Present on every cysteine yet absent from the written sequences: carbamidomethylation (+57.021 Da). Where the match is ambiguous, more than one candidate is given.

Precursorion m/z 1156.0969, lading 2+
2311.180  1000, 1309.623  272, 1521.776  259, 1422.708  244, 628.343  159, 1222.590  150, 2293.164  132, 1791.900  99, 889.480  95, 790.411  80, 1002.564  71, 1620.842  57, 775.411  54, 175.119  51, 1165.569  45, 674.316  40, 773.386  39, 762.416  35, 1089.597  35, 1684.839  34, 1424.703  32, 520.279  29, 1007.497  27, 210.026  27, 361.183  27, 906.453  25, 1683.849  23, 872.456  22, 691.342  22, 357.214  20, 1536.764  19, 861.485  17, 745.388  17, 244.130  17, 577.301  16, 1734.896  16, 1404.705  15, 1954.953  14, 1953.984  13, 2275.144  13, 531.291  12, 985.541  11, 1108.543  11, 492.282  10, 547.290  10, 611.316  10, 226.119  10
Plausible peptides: {"KDLYGNVVLSGGTTMFPGIADR": 0.99}
PTMs: none | Molecular formula: C102H163N27O32S | Monoisotopic mass: 2310.1678 Da | Matched intensity: 92% | Bonds covered: 18 of 21 | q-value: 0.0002 | Precursor neutral mass: 2310.179 Da | Stretches of unproven order: K1-D2, G18-I19, A20-D21
Fragment ions:
ion	m/z
y1	175.12
b2-H2O	226.12
b2	244.13
b3	357.21
y3	361.18
a4	492.28
b4	520.28
y5	531.29
b5	577.30
y6-NH3	611.32
y6	628.34
b6-NH3	674.32
b6	691.34
a7	762.42
b7-NH3	773.39
y7	775.41
b7	790.41
a8	861.49
b8-NH3	872.46
b8	889.48
y8	906.45
b9-NH3	985.54
b9	1002.56
y9	1007.50
b10	1089.60
y10	1108.54
y11	1165.57
y12	1222.59
y13	1309.62
y14-H2O	1404.71
y14	1422.71
y15	1521.78
b15	1536.76
y16	1620.84
b16	1683.85
b16 13C	1684.84
y17	1734.90
y18	1791.90
parent	2311.18

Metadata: Organism of origin: Acanthamoeba castellanii str. Neff. Sample details: strain: Neff; material: purified mature cyst walls. Digestion was done with trypsin.